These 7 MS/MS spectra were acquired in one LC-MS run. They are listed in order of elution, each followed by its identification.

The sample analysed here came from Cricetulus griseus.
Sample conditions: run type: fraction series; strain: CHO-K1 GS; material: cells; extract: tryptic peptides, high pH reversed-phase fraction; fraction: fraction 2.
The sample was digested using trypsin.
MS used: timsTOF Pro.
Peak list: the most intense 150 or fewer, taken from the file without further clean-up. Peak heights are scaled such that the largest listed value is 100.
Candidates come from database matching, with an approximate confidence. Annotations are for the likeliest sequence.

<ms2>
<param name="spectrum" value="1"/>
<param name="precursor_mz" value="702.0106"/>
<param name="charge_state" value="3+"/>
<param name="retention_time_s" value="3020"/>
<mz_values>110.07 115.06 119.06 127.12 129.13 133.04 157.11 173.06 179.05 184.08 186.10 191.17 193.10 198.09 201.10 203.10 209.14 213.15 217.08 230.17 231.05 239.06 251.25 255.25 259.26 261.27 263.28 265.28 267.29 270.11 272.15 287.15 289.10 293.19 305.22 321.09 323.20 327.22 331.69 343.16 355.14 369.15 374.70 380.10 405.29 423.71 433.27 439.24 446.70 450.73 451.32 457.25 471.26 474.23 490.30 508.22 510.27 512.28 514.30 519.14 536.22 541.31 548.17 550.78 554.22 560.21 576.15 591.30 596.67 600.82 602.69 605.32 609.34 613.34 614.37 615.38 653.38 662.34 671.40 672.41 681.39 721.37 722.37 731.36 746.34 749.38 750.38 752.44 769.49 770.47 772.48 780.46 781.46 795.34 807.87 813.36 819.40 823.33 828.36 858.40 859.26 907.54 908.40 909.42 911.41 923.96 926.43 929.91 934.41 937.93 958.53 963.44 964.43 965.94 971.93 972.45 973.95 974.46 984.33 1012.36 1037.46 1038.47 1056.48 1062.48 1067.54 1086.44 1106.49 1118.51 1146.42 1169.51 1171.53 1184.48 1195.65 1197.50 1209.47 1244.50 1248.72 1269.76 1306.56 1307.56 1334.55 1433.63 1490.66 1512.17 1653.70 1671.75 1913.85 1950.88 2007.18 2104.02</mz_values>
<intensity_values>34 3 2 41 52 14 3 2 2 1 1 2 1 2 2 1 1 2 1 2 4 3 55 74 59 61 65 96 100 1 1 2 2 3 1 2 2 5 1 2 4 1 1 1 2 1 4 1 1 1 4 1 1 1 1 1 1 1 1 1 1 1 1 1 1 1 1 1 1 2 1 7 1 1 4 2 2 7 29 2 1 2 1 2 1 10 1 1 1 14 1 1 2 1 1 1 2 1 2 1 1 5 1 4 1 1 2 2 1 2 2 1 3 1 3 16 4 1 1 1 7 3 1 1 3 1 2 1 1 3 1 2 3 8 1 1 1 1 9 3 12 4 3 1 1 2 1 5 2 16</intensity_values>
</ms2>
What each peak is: imm. H = 110.07, reporter ion = 127.12, reporter ion = 129.13, imm. C(cam) = 133.04, tag ion = 305.22, b1+ = 433.27, y1+ = 451.32, b2+ = 490.30, b3+ = 605.32, y2+ = 614.37, y2+ M+1 = 615.38, b4+ = 662.34, y3+ = 671.40, y3+ M+1 = 672.41, b5-H2O+ = 731.36, b5+ = 749.38, b5+ M+1 = 750.38, y4+ = 770.47, y11++ = 807.87, y5+ = 907.54, b6+ = 909.42, b7+ = 1037.46, b7+ M+1 = 1038.47, y6+ = 1067.54, a8+ = 1169.51, b8+ = 1197.50, a9+ = 1306.56, a9+ M+1 = 1307.56, b9+ = 1334.55, b10+ = 1433.63, b11+ = 1490.66, b12+ = 1653.70, y12+ = 1671.75, precursor+ = 2104.02
Best hit: [+304.2071]-QGDGSC[+57.0215]QC[+57.0215]HVGYK[+304.2071]
How sure: very strong, 99%
Monoisotopic mass: 2103.0123 Da
Explained intensity: 31%
Order not shown by the fragments: none

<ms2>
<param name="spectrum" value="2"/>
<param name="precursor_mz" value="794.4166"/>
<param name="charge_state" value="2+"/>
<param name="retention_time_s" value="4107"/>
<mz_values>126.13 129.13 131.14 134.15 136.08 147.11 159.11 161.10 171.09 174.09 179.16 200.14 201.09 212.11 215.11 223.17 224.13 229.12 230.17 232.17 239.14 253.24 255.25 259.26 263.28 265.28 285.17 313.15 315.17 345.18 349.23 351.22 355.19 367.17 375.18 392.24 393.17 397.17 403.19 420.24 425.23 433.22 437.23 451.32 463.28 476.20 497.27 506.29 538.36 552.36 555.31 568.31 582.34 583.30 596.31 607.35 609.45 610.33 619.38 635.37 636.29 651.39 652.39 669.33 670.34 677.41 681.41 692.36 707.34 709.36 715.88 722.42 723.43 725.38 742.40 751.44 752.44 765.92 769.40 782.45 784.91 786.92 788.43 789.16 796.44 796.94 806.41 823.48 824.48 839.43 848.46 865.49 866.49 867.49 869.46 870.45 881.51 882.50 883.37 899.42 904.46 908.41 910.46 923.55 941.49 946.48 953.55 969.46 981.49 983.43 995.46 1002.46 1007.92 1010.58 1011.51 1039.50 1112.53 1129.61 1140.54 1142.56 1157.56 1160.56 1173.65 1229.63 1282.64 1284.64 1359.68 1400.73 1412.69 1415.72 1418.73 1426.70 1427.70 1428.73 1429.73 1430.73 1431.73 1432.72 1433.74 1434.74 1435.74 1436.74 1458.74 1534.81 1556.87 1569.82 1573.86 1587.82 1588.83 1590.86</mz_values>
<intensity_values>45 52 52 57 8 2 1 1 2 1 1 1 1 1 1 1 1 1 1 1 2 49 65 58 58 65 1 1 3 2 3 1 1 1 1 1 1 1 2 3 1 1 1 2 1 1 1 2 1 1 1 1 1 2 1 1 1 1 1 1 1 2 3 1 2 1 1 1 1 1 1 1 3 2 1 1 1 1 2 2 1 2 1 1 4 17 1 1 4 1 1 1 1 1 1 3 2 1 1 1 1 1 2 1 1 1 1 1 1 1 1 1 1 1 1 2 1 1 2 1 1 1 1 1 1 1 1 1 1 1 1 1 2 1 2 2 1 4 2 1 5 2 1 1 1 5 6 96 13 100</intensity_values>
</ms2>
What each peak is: reporter ion = 126.13, reporter ion = 129.13, reporter ion = 131.14, reporter ion = 134.15, imm. Y = 136.08, y2-NH3+ = 215.11, b1+ = 392.24, y4-NH3+ = 403.19, b2+ = 506.29, b3+ = 619.38, y7+ = 707.34, b4+ = 782.45, y8+ = 806.41, b5+ = 881.51, b5+ M+1 = 882.50
Best hit: [+304.2071]-SNLYVAESTSGR
How sure: strong, 90%
Monoisotopic mass: 1586.8225 Da
Explained intensity: 25%
Order not shown by the fragments: A6-R12

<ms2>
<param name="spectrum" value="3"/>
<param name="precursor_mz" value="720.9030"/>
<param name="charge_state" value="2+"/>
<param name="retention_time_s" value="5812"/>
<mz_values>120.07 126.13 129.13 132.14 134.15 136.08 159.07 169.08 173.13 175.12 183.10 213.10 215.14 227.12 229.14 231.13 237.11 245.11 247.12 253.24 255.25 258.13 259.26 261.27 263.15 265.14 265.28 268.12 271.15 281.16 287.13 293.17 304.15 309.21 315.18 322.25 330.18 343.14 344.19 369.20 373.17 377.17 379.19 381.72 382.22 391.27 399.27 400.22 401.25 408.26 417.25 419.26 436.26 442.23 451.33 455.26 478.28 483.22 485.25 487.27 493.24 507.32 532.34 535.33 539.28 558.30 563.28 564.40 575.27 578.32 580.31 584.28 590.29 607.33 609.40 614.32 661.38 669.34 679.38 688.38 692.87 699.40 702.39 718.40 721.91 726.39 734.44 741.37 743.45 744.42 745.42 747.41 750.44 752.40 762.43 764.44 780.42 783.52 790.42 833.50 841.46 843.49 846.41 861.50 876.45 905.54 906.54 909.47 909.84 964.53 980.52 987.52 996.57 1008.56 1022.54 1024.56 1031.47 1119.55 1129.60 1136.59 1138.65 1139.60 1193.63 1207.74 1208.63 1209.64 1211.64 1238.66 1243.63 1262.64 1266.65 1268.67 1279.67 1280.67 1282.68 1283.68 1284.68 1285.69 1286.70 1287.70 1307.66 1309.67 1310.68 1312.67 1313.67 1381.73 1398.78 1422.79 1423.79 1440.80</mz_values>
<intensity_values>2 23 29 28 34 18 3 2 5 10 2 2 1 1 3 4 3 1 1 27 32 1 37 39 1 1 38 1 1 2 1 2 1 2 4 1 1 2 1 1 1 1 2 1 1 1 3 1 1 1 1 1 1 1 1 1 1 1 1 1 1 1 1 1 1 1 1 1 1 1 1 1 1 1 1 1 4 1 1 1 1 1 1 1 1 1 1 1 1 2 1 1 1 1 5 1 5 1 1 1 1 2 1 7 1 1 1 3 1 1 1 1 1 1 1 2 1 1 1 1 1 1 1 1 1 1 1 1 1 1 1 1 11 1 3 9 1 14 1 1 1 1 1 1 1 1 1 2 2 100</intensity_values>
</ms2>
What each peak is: reporter ion = 126.13, reporter ion = 129.13, reporter ion = 132.14, reporter ion = 134.15, imm. Y = 136.08, y1+ = 175.12, a1+ = 391.27, y3-NH3+ = 400.22, b1+ = 419.26, b2+ = 532.34, y4-NH3+ = 563.28, y4+ = 580.31, b3+ = 661.38, y5+ = 679.38, a4+ = 734.44, b4-H2O+ = 744.42, b4-H2O+ M+1 = 745.42, b4+ = 762.43, y6+ = 780.42, a5+ = 833.50, b5-H2O+ = 843.49, b5+ = 861.50, y7+ = 909.47, a6+ = 996.57, b6+ = 1024.56, precursor+ = 1440.80
Best hit: [+304.2071]-NLETVYLER
How sure: strong, 90%
Monoisotopic mass: 1439.7945 Da
Explained intensity: 48%
Order not shown by the fragments: L7-E8

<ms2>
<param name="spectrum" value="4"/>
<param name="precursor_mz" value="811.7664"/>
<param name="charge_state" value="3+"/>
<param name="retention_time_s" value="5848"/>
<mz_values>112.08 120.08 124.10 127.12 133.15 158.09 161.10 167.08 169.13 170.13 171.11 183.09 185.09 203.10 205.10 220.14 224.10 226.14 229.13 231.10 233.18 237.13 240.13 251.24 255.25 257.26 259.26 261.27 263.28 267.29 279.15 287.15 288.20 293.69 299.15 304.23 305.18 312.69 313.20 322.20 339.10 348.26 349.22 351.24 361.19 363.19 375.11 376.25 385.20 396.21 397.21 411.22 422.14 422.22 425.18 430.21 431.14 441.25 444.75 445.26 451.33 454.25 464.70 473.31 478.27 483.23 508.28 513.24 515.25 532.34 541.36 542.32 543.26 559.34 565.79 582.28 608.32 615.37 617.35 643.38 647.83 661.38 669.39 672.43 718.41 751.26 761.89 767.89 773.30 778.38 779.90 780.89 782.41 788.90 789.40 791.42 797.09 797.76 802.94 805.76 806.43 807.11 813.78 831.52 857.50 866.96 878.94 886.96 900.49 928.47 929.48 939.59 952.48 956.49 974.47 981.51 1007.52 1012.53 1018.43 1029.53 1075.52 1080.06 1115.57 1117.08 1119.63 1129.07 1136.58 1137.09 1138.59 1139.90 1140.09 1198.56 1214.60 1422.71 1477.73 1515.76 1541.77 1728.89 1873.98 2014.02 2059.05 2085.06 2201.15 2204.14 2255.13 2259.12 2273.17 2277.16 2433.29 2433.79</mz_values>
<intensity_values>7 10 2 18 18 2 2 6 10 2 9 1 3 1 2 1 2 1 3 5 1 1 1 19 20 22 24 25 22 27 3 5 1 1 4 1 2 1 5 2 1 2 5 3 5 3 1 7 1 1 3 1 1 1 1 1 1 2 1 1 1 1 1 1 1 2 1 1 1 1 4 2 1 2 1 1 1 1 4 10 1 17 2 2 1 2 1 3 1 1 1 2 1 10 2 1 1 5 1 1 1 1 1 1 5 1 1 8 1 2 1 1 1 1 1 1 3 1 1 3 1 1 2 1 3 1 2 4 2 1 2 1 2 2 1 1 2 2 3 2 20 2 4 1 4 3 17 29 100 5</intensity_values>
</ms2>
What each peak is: imm. R-NH3 = 112.08, reporter ion = 127.12, reporter ion = 133.15, y1-NH3+ = 158.09, a1+ = 348.26, b1+ = 376.25, b2+ = 473.31, a3+ = 532.34, y4+ = 541.36, b3-H2O+ = 542.32, y9++ = 565.79, b4-H2O+ = 643.38, b4+ = 661.38, y13-H2O++ = 779.90, y6-NH3+ = 782.41, y13++ = 788.90, y13++ M+1 = 789.40, precursor-H2O+++ = 805.76, b6+ = 857.50, y15++ = 886.96, y7+ = 928.47, y7+ M+1 = 929.48, y8+ = 1029.53, y10-NH3+ = 1214.60, y16+ = 1873.98, precursor+ = 2433.29
Best hit: [+304.2071]-APSTPVPTFTTTEEERPLR
How sure: strong, 90%
Monoisotopic mass: 2432.2872 Da
Explained intensity: 34%
Order not shown by the fragments: P5-V6, P7-T10, R16-R19

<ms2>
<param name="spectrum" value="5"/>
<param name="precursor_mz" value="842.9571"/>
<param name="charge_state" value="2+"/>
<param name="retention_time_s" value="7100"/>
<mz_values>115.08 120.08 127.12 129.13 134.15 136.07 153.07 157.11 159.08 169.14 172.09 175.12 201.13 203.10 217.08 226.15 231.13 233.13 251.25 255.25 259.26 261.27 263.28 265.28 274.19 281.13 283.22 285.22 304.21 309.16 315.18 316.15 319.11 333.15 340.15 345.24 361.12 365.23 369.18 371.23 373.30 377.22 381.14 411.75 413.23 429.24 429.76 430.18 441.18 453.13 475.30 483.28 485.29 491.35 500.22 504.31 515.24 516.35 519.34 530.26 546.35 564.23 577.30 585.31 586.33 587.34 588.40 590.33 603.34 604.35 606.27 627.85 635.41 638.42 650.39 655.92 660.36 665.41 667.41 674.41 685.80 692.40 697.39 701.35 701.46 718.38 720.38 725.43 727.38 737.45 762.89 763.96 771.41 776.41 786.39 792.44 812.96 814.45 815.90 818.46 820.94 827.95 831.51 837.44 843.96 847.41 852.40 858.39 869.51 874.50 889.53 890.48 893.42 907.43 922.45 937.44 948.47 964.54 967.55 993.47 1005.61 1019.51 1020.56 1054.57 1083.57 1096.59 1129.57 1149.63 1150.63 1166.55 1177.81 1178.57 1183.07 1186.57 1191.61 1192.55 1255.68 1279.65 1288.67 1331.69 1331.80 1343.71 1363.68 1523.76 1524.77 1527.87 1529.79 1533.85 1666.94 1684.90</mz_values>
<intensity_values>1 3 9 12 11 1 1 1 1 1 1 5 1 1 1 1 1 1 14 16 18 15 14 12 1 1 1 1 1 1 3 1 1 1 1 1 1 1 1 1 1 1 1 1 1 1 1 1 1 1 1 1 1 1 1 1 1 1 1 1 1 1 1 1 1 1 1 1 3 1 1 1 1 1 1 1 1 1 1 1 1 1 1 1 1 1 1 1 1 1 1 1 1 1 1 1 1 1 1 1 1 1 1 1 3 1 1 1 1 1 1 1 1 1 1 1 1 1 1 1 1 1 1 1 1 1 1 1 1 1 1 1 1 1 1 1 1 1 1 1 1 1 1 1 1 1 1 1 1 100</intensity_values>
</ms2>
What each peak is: imm. F = 120.08, reporter ion = 127.12, reporter ion = 129.13, reporter ion = 134.15, y1-H2O+ = 157.11, y1+ = 175.12, y2+ = 274.19, a2+ = 491.35, b2+ = 519.34, y5-NH3+ = 586.33, y5+ = 603.34, y5+ M+1 = 604.35, a3+ = 638.42, y6-NH3+ = 701.35, y6+ = 718.38, b4+ = 737.45, y7+ = 847.41, y8+ = 948.47, b6+ = 967.55, y9+ = 1019.51, y10+ = 1166.55, y11+ = 1279.65, precursor+ = 1684.90
Best hit: [+304.2071]-TLFATEDSLEVR
How sure: strong, 90%
Monoisotopic mass: 1683.9004 Da
Explained intensity: 50%
Order not shown by the fragments: S8-E10

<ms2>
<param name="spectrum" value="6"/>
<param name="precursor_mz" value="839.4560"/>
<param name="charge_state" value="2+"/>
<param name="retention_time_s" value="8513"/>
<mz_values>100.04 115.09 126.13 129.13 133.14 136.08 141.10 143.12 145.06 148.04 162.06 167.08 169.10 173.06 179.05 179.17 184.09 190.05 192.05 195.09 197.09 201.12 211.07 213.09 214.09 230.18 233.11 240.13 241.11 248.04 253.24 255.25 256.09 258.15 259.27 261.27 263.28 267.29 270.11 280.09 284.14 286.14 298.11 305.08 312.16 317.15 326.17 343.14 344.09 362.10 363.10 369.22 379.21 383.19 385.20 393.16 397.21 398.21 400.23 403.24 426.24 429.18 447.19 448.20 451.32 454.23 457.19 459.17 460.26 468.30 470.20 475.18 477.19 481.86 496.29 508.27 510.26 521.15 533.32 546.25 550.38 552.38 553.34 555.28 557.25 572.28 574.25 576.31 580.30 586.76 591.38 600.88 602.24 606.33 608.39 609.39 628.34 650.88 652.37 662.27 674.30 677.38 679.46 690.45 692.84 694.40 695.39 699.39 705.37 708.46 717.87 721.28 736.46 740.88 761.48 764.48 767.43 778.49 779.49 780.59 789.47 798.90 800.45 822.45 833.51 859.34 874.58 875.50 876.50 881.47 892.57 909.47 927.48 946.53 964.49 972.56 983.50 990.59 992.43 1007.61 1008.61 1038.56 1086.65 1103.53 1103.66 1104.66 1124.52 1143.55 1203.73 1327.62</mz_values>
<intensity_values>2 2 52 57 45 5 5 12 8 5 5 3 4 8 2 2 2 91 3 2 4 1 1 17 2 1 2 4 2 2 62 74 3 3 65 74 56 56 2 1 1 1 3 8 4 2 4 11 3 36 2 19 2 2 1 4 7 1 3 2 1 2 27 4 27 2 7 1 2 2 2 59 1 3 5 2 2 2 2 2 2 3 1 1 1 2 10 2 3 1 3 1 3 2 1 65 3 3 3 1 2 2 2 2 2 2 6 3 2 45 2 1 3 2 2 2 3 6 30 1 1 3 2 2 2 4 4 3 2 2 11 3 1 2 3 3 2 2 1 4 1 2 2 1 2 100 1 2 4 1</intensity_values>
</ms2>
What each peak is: reporter ion = 126.13, reporter ion = 129.13, reporter ion = 133.14, a1+ = 162.06, b1+ = 190.05, int(PD) = 213.09, int(DGI) = 286.14, b3-CH4SO+ = 298.11, b2+ = 305.08, int(PDI) = 326.17, b3-H2O+ = 344.09, b3+ = 362.10, a4+ = 447.19, y1+ = 451.32, b4+ = 475.18, b5-CH4SO+ = 510.26, y2+ = 552.38, b5+ = 574.25, y3-H2O+ = 591.38, y3+ = 609.39, y4-H2O+ = 690.45, y4+ = 708.46, y5-H2O+ = 761.48, y5+ = 779.49, y6-H2O+ = 874.58, y6+ = 892.57, y7-NH3+ = 990.59, y7+ = 1007.61, y7+ M+1 = 1008.61, y8-H2O+ = 1086.65, y8+ = 1104.66, y9+ = 1203.73
Best hit: [+42.0106]-M[+15.9949]DGIVPDIAVGTK[+304.2071]
How sure: very strong, 99%
Monoisotopic mass: 1676.8980 Da
Explained intensity: 51%
Order not shown by the fragments: none

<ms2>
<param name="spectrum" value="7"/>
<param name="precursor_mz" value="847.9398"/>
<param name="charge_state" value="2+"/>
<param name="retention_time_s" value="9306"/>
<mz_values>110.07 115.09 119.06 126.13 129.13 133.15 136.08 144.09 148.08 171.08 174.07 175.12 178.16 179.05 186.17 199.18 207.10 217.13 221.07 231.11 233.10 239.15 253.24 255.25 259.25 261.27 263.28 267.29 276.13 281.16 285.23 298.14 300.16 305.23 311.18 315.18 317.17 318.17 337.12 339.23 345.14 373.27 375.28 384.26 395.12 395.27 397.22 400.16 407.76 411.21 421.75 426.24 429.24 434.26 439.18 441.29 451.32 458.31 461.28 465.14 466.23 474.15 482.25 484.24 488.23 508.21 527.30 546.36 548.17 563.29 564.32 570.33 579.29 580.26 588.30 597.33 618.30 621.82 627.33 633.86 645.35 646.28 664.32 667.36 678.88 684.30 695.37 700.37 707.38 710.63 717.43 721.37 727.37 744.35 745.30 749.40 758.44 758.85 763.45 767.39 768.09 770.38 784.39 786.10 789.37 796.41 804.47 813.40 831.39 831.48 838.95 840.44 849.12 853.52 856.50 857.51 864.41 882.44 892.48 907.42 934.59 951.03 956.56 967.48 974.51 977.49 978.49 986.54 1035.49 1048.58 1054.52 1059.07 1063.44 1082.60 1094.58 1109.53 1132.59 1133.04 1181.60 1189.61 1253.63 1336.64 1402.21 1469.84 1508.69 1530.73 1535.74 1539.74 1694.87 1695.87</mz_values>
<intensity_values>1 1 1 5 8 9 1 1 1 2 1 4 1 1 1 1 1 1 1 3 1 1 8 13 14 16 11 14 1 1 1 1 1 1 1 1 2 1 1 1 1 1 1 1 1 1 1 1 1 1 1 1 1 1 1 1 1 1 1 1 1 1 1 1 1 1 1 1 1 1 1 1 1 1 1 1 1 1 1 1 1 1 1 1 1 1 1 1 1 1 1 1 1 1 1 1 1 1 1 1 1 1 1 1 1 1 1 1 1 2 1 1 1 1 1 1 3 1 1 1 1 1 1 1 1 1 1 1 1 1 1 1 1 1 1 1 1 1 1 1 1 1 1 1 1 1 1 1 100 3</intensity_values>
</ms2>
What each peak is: reporter ion = 126.13, reporter ion = 129.13, reporter ion = 133.15, y1+ = 175.12, y3-NH3+ = 384.26, b1+ = 434.26, y4-NH3+ = 441.29, y4+ = 458.31, b2+ = 563.29, y5-NH3+ = 570.33, y6-H2O+ = 700.37, a3+ = 721.37, y7+ = 831.48, precursor-H2O++ = 838.95, b4+ = 864.41, b5+ = 977.49, b5+ M+1 = 978.49, y9+ = 1132.59, precursor+ = 1694.87, precursor+ M+1 = 1695.87
Best hit: [+304.2071]-EEWDIMEGLIR
How sure: strong, 90%
Monoisotopic mass: 1693.8670 Da
Explained intensity: 51%
Order not shown by the fragments: W3-D4, M6-E7, G8-I10